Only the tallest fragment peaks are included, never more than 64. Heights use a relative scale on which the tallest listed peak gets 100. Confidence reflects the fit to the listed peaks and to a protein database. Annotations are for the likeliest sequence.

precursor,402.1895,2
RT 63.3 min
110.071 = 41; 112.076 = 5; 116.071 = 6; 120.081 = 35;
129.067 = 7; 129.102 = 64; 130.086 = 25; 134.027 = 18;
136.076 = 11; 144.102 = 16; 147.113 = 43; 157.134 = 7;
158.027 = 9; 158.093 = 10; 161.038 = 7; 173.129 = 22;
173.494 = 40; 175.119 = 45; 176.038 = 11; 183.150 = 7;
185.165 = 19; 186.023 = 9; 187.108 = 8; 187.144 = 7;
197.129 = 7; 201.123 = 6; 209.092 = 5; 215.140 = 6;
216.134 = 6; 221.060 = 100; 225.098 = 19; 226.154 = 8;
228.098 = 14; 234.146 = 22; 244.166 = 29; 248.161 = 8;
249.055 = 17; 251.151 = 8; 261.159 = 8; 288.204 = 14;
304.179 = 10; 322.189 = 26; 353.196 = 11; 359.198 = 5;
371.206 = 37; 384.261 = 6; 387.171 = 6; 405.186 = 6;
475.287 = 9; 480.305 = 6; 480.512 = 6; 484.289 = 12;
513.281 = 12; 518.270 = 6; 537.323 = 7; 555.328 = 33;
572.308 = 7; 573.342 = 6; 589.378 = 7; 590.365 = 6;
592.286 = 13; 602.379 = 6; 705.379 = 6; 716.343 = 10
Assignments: 110.071 immonium H; 129.102 y1-18; 130.086 y1-17; 147.113 y1; 216.134 y2-18; 221.060 a2; 234.146 y2; 249.055 b2; 322.189 int. AIH; 353.196 y3-18; 371.206 y3; 484.289 y4; 537.323 y5-18; 555.328 y5; 716.343 y6
Assignment: SC(cm)AIHSK, probability 0.99
Error: +0.1 ppm; Bonds covered: 6 of 6; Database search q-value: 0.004

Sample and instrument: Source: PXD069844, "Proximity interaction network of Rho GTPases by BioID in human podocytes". The sample analysed here came from Homo sapiens. Conditions of this sample: material: immortalized podocytes, streptavidin pulldown; treatment: BioID bait Cdc42; genotype: wild type. The proteins had been digested by trypsin. Mass spectrometer: Orbitrap Fusion.